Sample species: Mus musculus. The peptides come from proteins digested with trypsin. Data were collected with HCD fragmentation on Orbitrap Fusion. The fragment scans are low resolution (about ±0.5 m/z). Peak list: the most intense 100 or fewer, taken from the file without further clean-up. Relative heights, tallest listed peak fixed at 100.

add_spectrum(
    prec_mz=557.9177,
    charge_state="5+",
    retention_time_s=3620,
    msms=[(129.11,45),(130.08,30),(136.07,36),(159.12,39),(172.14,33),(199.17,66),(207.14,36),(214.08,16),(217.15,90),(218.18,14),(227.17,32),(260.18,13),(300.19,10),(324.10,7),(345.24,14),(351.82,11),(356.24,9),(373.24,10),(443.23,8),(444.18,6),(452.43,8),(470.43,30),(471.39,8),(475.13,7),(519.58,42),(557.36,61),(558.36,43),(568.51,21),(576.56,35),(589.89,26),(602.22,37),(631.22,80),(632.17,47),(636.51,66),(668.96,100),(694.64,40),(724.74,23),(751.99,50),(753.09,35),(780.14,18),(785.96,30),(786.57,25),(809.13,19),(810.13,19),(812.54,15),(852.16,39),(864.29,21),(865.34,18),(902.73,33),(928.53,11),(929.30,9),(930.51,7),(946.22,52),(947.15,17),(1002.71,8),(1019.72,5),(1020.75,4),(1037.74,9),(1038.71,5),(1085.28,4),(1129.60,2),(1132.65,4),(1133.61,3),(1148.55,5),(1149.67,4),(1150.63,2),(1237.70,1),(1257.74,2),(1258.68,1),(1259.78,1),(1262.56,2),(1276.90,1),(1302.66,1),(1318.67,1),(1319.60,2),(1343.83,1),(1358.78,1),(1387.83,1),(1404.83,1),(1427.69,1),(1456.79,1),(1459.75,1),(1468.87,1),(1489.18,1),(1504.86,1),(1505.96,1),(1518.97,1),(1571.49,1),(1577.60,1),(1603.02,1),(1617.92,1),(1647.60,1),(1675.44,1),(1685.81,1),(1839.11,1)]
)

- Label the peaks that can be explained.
  129.11 → y1-H2O
159.12 → imm. W
217.15 → a2
227.17 → b2-H2O
260.18 → y2
300.19 → y5++ or b4-H2O++
356.24 → y3-NH3 or y6++
373.24 → y3
452.43 → y4-H2O
470.43 → y4
471.39 → y4 M+1
519.58 → y9++
576.56 → y15+++
780.14 → y20-H2O+++ or y20-NH3+++
785.96 → y20+++
812.54 → y7
864.29 → y15++
928.53 → y16++
1019.72 → y9-H2O
1020.75 → y9-H2O M+1
1037.74 → y9
1038.71 → y9 M+1
1085.28 → y19++
1148.55 → y10-H2O

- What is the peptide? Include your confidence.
  MIWWANKEPRPPLEPQTIKPILK - almost certain, 99%

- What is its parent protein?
  Stalled ribosome sensor GCN1 (Gcn1, E9PVA8), residues 2573 to 2595.

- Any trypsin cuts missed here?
  The number of missed sites is 1: after K7.

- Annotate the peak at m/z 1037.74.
  The signal at m/z 1037.74 is annotated y9: the last 9 residues (PQTIKPILK), charge 1+.